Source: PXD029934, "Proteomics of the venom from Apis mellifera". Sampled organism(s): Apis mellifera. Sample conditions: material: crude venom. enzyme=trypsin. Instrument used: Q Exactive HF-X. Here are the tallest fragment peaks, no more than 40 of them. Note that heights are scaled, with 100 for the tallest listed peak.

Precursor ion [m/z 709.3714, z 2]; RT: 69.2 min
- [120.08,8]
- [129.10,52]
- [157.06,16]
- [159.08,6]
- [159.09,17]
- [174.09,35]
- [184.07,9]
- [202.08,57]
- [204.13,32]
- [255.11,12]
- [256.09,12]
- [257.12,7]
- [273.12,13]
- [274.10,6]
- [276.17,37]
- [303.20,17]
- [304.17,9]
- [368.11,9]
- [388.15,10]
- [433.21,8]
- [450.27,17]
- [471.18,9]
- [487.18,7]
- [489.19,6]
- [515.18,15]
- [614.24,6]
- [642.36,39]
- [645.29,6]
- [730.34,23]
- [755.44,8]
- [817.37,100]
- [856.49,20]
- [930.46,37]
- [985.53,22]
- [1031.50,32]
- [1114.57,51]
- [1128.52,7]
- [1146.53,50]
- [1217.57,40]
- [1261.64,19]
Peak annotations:
- immonium F, 120.08
- a1, 129.10
- a2, 276.17
- b2, 304.17
- b3, 433.21
- y5, 642.36
- b5-18, 645.29
- y6, 755.44
- y7, 856.49
- y8, 985.53
- y9, 1114.57
- y10, 1261.64
Peptide: (+57.02)-VFEETLPEIQR (prob. 85%)
Molecular formula: C63H100N16O21; Theoretical neutral mass: 1416.7249 Da; Mass error: +2.4 ppm; Bond coverage: 6 of 10; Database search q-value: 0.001; From protein: Endoplasmic reticulum resident protein 29 (724341, A0A7M7LSQ8); Position in protein: 173-183; Taxon: Apis mellifera; Observed mass: 1416.728 Da; Stretches of unproven order: P7-R11